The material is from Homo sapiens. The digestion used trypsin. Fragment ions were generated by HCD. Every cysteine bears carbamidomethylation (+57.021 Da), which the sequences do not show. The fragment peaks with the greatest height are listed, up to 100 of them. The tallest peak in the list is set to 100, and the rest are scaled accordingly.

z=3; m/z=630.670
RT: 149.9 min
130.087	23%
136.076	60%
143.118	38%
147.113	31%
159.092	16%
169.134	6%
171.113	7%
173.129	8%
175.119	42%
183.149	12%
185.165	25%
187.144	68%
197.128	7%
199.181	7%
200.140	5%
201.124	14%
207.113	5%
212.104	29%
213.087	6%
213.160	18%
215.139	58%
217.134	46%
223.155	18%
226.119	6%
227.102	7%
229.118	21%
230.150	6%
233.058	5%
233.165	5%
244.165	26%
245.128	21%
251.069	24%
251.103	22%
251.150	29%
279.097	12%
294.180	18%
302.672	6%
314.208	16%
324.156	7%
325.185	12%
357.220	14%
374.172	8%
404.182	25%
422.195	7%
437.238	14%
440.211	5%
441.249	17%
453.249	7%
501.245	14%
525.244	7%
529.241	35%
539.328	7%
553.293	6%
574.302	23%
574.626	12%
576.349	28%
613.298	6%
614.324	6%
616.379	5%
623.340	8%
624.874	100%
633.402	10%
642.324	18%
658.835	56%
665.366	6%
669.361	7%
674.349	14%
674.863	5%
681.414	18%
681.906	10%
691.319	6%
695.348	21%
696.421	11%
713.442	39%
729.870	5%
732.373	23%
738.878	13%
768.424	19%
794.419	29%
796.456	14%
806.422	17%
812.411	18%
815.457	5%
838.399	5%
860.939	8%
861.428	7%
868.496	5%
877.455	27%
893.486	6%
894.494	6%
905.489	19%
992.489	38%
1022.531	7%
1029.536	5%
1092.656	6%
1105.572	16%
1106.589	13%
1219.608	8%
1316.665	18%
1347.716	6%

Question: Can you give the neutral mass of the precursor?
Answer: Neutral mass = 3 × (m/z − 1.00728) = 1888.988 Da.

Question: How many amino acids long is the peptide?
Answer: Residue count: 17.

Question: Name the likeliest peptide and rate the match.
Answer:
1. TLVLFPNIDAGSKEMVR | probable

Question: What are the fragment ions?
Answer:
175.119 y1
187.144 a2
197.128 b2-H2O
215.139 b2
314.208 b3
325.185 internal-PNI
553.293 y10(2+)
658.835 y12(2+)
732.373 y13(2+)
768.424 b7-NH3
806.422 y7
877.455 y8
992.489 y9
1105.572 y10
1219.608 y11
1316.665 y12

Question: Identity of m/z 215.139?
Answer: The ion at m/z 215.139 is b2, corresponding to the first 2 residues (TL), charge 1+.

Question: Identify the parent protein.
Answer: Bifunctional UDP-N-acetylglucosamine 2-epimerase/N-acetylmannosamine kinase (GNE, Q9Y223), residues 247 to 263.

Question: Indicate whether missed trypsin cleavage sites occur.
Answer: The chain stayed uncut after K13, which makes 1.

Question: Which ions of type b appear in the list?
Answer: b2 and b3.